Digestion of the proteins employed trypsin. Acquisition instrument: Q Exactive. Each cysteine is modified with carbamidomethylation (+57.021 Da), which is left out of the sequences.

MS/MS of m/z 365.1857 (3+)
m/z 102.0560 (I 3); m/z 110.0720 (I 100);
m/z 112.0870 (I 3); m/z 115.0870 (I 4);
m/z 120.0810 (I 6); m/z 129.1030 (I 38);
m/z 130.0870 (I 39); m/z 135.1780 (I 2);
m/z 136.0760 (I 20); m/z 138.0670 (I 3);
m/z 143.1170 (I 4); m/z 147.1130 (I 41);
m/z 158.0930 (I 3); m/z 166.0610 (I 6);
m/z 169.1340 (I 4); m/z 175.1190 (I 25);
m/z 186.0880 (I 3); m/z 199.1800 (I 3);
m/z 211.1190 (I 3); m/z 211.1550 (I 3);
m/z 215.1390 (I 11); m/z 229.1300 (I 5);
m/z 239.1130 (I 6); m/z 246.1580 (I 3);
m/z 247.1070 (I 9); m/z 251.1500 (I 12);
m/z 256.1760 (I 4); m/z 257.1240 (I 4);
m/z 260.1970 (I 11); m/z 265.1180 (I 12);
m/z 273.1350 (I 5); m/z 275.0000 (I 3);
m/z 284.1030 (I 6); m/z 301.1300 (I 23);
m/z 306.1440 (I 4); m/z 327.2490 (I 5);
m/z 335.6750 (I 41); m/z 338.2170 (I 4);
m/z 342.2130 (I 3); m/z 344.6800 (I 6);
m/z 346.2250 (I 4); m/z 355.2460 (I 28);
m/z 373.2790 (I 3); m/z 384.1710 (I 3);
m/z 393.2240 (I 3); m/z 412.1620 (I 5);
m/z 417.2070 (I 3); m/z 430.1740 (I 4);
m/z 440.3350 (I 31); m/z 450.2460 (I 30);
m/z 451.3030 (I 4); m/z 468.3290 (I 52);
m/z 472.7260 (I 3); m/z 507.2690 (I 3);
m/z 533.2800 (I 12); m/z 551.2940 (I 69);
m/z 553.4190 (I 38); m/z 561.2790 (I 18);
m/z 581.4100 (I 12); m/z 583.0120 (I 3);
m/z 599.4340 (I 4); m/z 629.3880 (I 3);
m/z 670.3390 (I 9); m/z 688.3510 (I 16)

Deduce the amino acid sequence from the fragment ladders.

Neutral precursor mass: 1092.535 Da, from m/z 365.1857 at charge 3+.

y series | from C-terminus | start H2O + H+ (19.018):
y1 175.1190: +156.1012 = R
y2 246.1580: +71.0390 = A
y3 393.2240: +147.0660 = F
y4 450.2460: +57.0220 = G
y5 551.2940: +101.0480 = T
y6 688.3510: +137.0570 = H
Remaining mass between the last y ion and MH+: 405.19 = an unresolved gap

These steps get as far as <405.19>HTGFAR, leaving the gaps open.

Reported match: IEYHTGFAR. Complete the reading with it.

IEY weighs 405.190, for the gap of 405.19.
The whole peptide comes to 1092.535 Da, against 1092.535 measured.

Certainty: high, 99%
Assignments: immonium E at 102.0560, immonium H at 110.0720, immonium R-NH3 at 112.0870, immonium F at 120.0810, immonium Y at 136.0760, y_1-NH3 at 158.0930, y_1 at 175.1190, internal HT-CO at 211.1190, a_2 at 215.1390, y_2-NH3 at 229.1300, internal HT at 239.1130, y_2 at 246.1580, internal YH-CO at 273.1350, internal YH at 301.1300, internal TGF at 306.1440, y_6-H2O^2+ at 335.6750, y_6^2+ at 344.6800, y_3 at 393.2240, internal EYH-H2O at 412.1620, y_7-H2O^2+ at 417.2070, internal EYH at 430.1740, y_4 at 450.2460, y_5-H2O at 533.2800, y_5 at 551.2940, y_6-H2O at 670.3390, y_6 at 688.3510